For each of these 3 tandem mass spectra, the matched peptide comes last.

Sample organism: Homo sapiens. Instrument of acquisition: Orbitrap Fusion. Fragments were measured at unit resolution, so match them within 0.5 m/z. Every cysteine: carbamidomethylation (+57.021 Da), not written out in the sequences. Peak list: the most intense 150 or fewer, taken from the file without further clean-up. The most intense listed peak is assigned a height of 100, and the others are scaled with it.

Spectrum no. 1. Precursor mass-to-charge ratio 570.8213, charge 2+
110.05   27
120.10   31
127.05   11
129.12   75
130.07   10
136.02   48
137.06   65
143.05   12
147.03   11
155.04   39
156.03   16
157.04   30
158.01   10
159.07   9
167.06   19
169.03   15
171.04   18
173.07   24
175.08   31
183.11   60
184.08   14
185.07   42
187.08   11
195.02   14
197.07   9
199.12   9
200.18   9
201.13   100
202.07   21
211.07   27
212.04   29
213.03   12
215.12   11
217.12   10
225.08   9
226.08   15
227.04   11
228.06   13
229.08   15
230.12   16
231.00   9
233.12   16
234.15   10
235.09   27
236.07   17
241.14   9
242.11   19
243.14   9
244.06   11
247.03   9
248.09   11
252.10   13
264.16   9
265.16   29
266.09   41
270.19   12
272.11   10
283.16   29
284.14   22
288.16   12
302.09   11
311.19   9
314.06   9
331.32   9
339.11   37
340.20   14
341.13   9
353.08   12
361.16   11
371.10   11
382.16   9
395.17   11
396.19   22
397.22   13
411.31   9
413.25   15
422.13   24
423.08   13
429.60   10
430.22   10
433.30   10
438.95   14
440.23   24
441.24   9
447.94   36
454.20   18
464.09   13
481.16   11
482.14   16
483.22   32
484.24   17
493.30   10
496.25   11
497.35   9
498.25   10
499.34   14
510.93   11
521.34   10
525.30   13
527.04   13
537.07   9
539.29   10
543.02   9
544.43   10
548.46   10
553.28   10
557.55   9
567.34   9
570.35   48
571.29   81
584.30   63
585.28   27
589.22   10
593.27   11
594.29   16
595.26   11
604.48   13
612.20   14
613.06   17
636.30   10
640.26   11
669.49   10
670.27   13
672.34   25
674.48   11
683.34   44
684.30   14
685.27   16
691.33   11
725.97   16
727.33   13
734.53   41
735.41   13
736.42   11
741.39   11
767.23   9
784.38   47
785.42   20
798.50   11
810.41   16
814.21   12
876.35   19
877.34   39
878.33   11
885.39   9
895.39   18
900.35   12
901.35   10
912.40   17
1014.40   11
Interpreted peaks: 137.06 (y(1)-H2O); 155.04 (y(1)); 201.13 (a(2)); 211.07 (b(2)-H2O); 229.08 (b(2)); 283.16 (y(2)); 339.11 (b(3)-H2O); 396.19 (y(3)); 483.22 (y(4)); 584.30 (y(5)); 585.28 (y(5) isotope); 640.26 (b(6)-H2O); 683.34 (y(6)); 684.30 (y(6) isotope); 727.33 (b(7)-H2O); 784.38 (y(7)); 785.42 (y(7) isotope); 912.40 (y(8))
ID: EVQTVTSIQK[Label:13C(6)15N(2)] (prob. 99%)

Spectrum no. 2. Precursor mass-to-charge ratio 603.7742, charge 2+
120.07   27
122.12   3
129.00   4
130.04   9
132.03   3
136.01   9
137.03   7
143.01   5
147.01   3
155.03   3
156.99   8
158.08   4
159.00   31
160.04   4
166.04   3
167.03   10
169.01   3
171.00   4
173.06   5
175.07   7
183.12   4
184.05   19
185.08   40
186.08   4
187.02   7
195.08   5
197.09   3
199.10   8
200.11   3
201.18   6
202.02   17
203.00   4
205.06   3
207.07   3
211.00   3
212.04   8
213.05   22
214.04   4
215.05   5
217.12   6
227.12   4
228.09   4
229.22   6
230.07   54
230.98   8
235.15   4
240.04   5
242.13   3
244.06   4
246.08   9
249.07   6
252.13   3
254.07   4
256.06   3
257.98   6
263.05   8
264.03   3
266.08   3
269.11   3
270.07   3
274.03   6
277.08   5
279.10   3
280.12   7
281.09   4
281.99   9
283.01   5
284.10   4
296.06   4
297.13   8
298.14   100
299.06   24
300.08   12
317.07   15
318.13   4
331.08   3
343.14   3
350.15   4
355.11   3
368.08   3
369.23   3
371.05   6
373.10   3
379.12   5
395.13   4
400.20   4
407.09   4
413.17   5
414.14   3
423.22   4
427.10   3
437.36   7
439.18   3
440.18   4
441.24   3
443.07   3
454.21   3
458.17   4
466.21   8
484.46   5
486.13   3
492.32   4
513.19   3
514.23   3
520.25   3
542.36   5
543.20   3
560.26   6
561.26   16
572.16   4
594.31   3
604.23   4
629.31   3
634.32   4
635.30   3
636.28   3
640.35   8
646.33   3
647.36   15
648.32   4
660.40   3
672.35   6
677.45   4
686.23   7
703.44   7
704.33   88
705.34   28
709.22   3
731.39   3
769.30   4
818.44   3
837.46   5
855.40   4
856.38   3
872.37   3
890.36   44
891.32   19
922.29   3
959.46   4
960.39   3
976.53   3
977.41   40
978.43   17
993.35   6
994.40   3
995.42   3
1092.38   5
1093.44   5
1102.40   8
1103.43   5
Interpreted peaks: 120.07 (imm. F); 159.00 (imm. W); 167.03 (y(1)-H2O); 185.08 (y(1)); 202.02 (a(2)); 212.04 (b(2)-H2O); 213.05 (b(2)-NH3); 230.07 (b(2)); 280.12 (y(2)-H2O); 298.14 (y(2)); 317.07 (b(3)); 413.17 (y(3)); 486.13 (b(4)-NH3); 647.36 (y(5)); 648.32 (y(5) isotope); 704.33 (y(6)); 705.34 (y(6) isotope); 872.37 (y(7)-H2O); 890.36 (y(7)); 959.46 (y(8)-H2O); 977.41 (y(8)); 978.43 (y(8) isotope)
ID: NDSWGSFDLR[Label:13C(6)15N(4)] (prob. 99%)

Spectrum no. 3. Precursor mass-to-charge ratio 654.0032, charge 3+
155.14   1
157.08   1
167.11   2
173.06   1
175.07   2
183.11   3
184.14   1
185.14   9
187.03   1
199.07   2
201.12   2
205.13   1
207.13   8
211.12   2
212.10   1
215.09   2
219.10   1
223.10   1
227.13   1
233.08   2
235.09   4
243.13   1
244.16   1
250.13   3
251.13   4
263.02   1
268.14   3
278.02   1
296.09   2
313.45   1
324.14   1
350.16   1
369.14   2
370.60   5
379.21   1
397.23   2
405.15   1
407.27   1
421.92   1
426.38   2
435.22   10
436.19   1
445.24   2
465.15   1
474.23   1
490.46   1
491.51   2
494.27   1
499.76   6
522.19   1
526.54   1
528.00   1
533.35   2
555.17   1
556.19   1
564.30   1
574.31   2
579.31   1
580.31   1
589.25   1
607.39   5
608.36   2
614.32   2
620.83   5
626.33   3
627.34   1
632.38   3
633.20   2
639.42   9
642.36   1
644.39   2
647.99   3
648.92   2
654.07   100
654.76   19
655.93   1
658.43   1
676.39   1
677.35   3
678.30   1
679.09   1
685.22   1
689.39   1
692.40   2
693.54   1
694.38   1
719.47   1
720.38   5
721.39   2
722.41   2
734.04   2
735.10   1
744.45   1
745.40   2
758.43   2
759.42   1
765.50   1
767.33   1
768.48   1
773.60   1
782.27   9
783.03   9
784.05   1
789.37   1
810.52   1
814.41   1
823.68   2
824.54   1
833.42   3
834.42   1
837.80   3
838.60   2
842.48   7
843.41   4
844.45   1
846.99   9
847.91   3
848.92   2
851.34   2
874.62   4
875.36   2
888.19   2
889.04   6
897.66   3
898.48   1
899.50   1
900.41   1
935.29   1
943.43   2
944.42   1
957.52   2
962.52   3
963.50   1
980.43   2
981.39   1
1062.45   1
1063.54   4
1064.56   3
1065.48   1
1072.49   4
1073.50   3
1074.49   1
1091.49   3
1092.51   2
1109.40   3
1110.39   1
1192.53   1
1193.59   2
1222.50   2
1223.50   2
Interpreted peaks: 185.14 (y(1)); 268.14 (b(2)); 397.23 (b(3)); 435.22 (y(6) 2+); 445.24 (y(3)); 494.27 (b(4)); 499.76 (y(7) 2+); 564.30 (y(8) 2+); 574.31 (y(4)); 607.39 (b(5)); 608.36 (b(5) isotope); 620.83 (y(9) 2+); 647.99 (precursor-H2O 3+); 677.35 (y(10) 2+); 720.38 (b(6)); 721.39 (b(6) isotope); 734.04 (y(11) 2+); 758.43 (b(12) 2+); 782.27 (y(12) 2+); 833.42 (b(7)); 834.42 (b(7) isotope); 846.99 (y(13) 2+); 962.52 (b(8)); 963.50 (b(8) isotope); 1091.49 (b(9)); 1092.51 (b(9) isotope)
ID: TR[Label:13C(6)15N(4)]EPLILEEER[Label:13C(6)15N(4)]EMER[Label:13C(6)15N(4)] (prob. 99%)